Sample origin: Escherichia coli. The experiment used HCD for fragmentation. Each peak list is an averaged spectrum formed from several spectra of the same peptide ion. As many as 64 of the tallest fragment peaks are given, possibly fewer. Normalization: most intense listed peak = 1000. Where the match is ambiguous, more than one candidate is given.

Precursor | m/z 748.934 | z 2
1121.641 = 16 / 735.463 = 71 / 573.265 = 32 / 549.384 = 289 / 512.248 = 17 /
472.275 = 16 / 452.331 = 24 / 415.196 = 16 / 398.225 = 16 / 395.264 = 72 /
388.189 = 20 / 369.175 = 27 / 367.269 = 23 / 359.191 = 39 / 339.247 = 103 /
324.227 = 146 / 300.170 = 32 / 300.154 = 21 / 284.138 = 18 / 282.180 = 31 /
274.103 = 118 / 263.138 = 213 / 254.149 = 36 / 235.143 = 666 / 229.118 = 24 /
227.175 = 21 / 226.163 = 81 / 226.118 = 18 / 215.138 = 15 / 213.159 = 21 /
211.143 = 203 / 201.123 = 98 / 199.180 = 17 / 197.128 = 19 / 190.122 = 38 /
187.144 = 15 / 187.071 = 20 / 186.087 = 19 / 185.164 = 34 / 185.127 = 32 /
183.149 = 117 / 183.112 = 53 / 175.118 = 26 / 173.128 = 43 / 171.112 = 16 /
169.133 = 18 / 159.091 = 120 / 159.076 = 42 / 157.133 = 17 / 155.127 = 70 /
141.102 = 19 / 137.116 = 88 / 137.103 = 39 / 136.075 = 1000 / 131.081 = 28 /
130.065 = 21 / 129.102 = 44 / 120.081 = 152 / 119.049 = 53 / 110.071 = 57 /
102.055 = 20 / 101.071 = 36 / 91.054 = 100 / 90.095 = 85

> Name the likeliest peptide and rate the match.
YVLSADIWPLLAK[Label:13C(6)15N(2)], probability 0.99

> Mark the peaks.
y1 +K[Label:13C(6)15N(2)] 155.127; y2 +A 226.163; y3 +L 339.247; y4 +L 452.331; y5 +P 549.384; y6 +W 735.463; y10 1121.641; b2 +YV 263.138; y1-H2O 137.116; a2 235.143; int SA-CO 131.081; int LA-CO 157.133; int SA 159.076; int LS-CO 173.128; int LS-H2O 183.112; int PL-CO 183.149; int LA 185.127; int VL-CO 185.164; int AD 187.071; int LL-CO 199.180; int LS 201.123; int PL 211.143; int VL 213.159; int LL 227.175; int DI 229.118; int SAD 274.103; int WP 284.138; int ADI 300.154; int IW 300.170; int PLL 324.227; int PLLA 395.264; int DIW 415.196; int DIWP 512.248; Y immonium 136.075; W immonium 159.091

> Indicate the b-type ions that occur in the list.
b2.

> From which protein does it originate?
UTP--glucose-1-phosphate uridylyltransferase (galU, P0AEP3), residues 218 to 230.